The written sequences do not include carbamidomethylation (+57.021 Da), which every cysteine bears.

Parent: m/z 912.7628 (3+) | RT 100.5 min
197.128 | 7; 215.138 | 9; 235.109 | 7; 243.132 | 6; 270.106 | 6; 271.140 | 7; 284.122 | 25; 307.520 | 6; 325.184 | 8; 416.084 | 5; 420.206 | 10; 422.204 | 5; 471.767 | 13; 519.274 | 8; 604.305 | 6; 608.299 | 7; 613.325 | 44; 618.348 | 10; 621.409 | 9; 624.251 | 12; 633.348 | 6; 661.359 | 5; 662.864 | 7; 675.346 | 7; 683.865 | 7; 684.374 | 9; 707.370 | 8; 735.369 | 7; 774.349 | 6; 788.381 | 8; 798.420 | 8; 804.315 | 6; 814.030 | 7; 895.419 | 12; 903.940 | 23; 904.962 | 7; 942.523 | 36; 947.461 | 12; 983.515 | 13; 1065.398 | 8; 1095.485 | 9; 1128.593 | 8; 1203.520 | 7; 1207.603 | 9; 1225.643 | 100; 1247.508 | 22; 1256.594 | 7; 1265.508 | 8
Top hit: EISEGCQTCLSFVPGEPQVVVGTDK
Estimated confidence: very likely, 90%
Modified residues: only the fixed ones
Formula: C116H186N30O42S2
Monoisotopic mass: 2735.2782 Da
Precursor mass error: -4.3 ppm
Bond coverage: 11 of 24
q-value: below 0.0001
Order not shown by the fragments: E1-I2, S3-Q7, T8-C9, L10-S11, G15-E16, P17-V19, G22-K25
Fragment annotation:
int. VP 197.128
a2 215.138
int. SF 235.109
b2 243.132
int. PGE 284.122
y4 420.206
y9(2+) 471.767
y5 519.274
y12(2+) 613.325
y6 618.348
y13(2+) 662.864
b7 804.315
y9 942.523
b9 1065.398
y11 1128.593
y12 1225.643
b11-H2O 1247.508
b11 1265.508

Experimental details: The material is from Cricetulus griseus. Conditions of this sample: strain: CHO-K1 (monoclonal antibody producing); material: cells; medium: SFM-II; treatment: temperature shift to 31 °C. Digest: trypsin. Precursors were fragmented using HCD; instrument: Orbitrap Eclipse.